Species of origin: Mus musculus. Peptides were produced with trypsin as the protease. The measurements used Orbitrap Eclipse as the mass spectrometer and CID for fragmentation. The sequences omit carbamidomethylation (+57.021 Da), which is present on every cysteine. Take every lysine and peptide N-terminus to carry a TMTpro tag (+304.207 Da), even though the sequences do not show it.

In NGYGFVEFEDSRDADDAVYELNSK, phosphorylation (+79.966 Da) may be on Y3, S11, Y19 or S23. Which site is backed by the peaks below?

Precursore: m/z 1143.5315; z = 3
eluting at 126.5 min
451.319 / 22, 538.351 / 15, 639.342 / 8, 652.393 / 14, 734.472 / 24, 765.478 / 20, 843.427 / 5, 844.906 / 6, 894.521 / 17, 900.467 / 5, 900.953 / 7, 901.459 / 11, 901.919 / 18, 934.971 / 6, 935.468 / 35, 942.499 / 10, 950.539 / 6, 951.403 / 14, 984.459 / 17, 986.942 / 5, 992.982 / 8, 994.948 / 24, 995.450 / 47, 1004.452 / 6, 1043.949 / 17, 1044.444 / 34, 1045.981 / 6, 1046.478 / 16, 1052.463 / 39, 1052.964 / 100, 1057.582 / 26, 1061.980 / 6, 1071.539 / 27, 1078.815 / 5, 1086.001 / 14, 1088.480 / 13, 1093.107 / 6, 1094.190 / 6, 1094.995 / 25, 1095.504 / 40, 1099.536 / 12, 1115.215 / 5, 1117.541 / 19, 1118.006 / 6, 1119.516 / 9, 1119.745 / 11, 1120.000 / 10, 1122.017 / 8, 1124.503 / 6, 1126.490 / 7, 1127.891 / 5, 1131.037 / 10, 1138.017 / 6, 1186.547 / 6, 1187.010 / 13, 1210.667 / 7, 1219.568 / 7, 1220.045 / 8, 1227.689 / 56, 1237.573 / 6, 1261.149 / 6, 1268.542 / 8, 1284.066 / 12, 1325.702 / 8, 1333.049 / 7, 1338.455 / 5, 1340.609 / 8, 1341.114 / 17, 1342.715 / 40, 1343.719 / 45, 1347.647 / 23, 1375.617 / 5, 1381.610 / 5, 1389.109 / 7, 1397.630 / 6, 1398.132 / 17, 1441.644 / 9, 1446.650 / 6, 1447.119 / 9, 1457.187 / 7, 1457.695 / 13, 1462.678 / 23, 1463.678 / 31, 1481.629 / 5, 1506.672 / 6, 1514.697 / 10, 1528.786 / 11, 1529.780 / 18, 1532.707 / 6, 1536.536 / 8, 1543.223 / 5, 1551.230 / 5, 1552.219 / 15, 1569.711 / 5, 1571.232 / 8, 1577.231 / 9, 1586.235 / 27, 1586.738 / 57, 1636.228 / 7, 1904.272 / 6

Ion evidence (b7 at 1071.539, b9 at 1347.647 and b10 at 1462.678) fits S11, not Y3. Looking at y6 at 1057.582, y8 at 1227.689 and y9 at 1342.715, the match is with S11, not with Y19. The evidence from y6 at 1057.582, y8 at 1227.689 and y9 at 1342.715 fits S11 and not S23. Position of the modification: S11. Written out: NGYGFVEFEDS[Phospho]RDADDAVYELNSK.

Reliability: 99%
Peak annotations: 1227.689 [y8] | 995.450 [b15-98(2+)+i] | 1343.719 [y9+i] | 1342.715 [y9] | 1052.463 [b16-98(2+)] | 1044.444 [b15(2+)+i] | 1463.678 [b10+i] | 1071.539 [b7] | 1057.582 [y6] | 994.948 [b15-98(2+)] | 1462.678 [b10] | 1347.647 [b9] | 451.319 [y1] | 765.478 [y4] | 901.919 [b13-98(2+)] | 1529.780 [y11+i] | 1043.949 [b15(2+)] | 894.521 [y5] | 538.351 [y2] | 652.393 [y3] | 1528.786 [y11] | 942.499 [b6] | 1325.702 [y9-17] | 639.342 [b3] | 1389.109 [b21(2+)] | 1210.667 [y8-17] | 934.971 [y14-98(2+)] | 900.467 [y13(2+)] | 843.427 [b5]